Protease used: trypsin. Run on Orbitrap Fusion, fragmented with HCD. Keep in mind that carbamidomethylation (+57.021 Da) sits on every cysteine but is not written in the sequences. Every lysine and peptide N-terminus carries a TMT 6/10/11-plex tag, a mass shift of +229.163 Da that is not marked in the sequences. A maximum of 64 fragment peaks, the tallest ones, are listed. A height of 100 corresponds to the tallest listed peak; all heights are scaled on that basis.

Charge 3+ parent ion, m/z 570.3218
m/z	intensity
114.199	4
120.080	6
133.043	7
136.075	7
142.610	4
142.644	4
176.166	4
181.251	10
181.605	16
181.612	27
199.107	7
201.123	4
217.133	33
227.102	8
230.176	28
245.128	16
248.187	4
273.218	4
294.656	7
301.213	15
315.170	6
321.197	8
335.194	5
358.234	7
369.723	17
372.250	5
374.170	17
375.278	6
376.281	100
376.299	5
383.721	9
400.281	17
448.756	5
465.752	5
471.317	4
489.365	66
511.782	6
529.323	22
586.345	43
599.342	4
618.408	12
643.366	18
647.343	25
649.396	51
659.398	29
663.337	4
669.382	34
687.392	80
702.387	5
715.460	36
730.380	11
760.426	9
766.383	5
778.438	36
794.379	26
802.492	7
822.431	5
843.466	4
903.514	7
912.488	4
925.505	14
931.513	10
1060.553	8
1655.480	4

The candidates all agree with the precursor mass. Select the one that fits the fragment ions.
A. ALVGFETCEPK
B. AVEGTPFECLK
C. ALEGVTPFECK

B
b and y ions that find a matching peak: 2 for A, 13 for B and 2 for C.

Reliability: very high, 99%
Annotation: 376.281 y(1) +K | 489.365 y(2) +L | 649.396 y(3) +C | 778.438 y(4) +E | 925.505 y(5) +F | 511.782 y(6)++ +P | 301.213 b(1) +A | 400.281 b(2) +V | 529.323 b(3) +E | 586.345 b(4) +G | 687.392 b(5) +T | 931.513 b(7) +PF | 1060.553 b(8) +E | 760.426 y(4)-H2O | 669.382 b(5)-H2O | 273.218 a(1) | 659.398 a(5) | 120.080 immonium F | 133.043 immonium C(cam)